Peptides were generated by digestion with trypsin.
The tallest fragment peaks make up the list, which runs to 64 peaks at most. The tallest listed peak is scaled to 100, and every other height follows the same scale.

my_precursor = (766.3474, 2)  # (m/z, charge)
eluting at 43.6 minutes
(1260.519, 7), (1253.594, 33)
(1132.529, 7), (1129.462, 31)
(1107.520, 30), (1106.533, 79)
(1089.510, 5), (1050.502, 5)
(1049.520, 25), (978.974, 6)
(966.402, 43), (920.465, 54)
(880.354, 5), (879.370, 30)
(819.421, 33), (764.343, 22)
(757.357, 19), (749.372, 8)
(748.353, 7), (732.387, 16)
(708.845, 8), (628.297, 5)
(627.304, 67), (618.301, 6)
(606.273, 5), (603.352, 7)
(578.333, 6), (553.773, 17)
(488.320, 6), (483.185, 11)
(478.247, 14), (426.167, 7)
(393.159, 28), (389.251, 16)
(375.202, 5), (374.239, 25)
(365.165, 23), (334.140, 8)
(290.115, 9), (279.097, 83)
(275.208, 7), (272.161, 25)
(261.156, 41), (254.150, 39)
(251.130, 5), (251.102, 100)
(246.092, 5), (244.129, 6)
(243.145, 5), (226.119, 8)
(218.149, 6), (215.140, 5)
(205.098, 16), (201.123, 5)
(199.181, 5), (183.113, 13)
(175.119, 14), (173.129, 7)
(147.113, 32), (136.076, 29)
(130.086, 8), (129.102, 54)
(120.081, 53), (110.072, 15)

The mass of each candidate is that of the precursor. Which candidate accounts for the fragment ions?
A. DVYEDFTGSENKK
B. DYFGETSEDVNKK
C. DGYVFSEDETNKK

B; DYFGETSEDVNKK.

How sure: very high, 99%
Peaks accounted for:
- imm F, 120.081
- y1-H2O, 129.102
- y1-NH3, 130.086
- imm Y, 136.076
- y1, 147.113
- FG internal, 205.098
- NK internal, 243.145
- a2, 251.102
- y2, 275.208
- b2, 279.097
- FGE internal, 334.140
- y3, 389.251
- b3, 426.167
- b4, 483.185
- y4, 488.320
- y10++, 553.773
- y5, 603.352
- y11-H2O++, 618.301
- y11++, 627.304
- y12++, 708.845
- y6, 732.387
- prec-H2O++, 757.357
- y7, 819.421
- y8, 920.465
- y9, 1049.520
- y10-NH3, 1089.510
- y10, 1106.533
- y11, 1253.594